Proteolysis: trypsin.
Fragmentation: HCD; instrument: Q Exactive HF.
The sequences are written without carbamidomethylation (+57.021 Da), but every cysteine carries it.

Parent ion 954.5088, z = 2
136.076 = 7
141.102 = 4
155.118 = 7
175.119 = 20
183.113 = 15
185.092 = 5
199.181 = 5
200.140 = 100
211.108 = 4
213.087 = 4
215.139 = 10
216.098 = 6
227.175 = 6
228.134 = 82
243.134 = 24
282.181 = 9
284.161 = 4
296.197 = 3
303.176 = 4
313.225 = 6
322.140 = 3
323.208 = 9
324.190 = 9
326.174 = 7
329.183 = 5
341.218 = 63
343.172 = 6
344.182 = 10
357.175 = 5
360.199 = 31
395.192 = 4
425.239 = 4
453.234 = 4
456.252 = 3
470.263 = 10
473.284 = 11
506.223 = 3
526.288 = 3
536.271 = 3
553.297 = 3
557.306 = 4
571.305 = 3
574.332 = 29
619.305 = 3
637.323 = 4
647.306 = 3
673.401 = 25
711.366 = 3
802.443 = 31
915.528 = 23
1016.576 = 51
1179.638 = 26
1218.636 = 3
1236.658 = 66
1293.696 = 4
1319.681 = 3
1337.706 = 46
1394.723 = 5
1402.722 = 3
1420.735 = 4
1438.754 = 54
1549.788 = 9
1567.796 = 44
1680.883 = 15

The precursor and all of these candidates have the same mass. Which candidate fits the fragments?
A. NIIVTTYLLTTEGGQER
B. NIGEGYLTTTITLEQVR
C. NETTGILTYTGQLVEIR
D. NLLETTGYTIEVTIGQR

D, peptide NLLETTGYTIEVTIGQR.

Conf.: 0.99
Fragment ions:
m/z 175.119: y1
m/z 303.176: y2
m/z 360.199: y3
m/z 473.284: y4
m/z 574.332: y5
m/z 673.401: y6
m/z 802.443: y7
m/z 915.528: y8
m/z 1016.576: y9
m/z 1179.638: y10
m/z 1236.658: y11
m/z 1337.706: y12
m/z 1438.754: y13
m/z 1567.796: y14
m/z 1680.883: y15
m/z 228.134: b2
m/z 341.218: b3
m/z 470.263: b4
m/z 571.305: b5
m/z 343.172: y3-NH3
m/z 456.252: y4-NH3
m/z 557.306: y5-NH3
m/z 1420.735: y13-H2O
m/z 1549.788: y14-H2O
m/z 211.108: b2-NH3
m/z 323.208: b3-H2O
m/z 324.190: b3-NH3
m/z 453.234: b4-NH3
m/z 553.297: b5-H2O
m/z 711.366: b7-H2O
m/z 200.140: a2
m/z 313.225: a3
m/z 199.181: LL-CO internal
m/z 215.139: TI internal
m/z 227.175: LL internal
m/z 243.134: LE internal
m/z 322.140: TGY internal
m/z 344.182: LET internal
m/z 136.076: Imm-Y